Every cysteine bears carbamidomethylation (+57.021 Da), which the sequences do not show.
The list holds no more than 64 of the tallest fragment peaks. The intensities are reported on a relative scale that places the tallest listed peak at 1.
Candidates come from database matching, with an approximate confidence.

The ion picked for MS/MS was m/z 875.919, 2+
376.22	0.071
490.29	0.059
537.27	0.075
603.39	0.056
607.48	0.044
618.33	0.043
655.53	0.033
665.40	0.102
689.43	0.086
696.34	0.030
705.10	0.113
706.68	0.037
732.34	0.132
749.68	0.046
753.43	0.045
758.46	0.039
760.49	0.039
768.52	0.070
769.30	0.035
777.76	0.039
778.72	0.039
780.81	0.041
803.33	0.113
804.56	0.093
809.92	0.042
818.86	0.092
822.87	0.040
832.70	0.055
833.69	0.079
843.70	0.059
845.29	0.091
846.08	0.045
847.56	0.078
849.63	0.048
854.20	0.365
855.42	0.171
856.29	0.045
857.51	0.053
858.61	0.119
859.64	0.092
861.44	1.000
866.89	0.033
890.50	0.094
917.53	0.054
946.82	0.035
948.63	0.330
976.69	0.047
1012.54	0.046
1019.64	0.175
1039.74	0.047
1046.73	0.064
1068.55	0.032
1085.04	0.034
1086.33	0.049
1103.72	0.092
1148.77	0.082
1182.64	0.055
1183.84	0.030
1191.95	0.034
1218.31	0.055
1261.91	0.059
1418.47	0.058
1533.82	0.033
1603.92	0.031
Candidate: [+43.0058]-ALDM[+15.9949]LEASPVQGFDAK (0.90)
Molecular formula: C75H119N19O27S | Calculated monoisotopic mass: 1749.8244 Da | Cleavages seen: 10 of 15 | Taxon: Bacillus subtilis | Order not fixed by the main ion series: L2-D3, P9-V10, G12-D14, A15-K16
Peak labels: 490.29 b_4; 537.27 y_5; 603.39 b_5; 665.40 y_6; 705.10 y_13^2+; 732.34 b_6; 803.33 b_7; 818.86 y_15^2+; 861.44 y_8; 890.50 b_8; 948.63 y_9; 1019.64 y_10; 1068.55 b_10-H2O; 1148.77 y_11; 1261.91 y_12; 1533.82 b_14

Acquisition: Species: Bacillus subtilis subsp. subtilis str. 168. Digest: trypsin. Which fragmentation method? CID. Expect fragment mass errors of up to 0.5 m/z.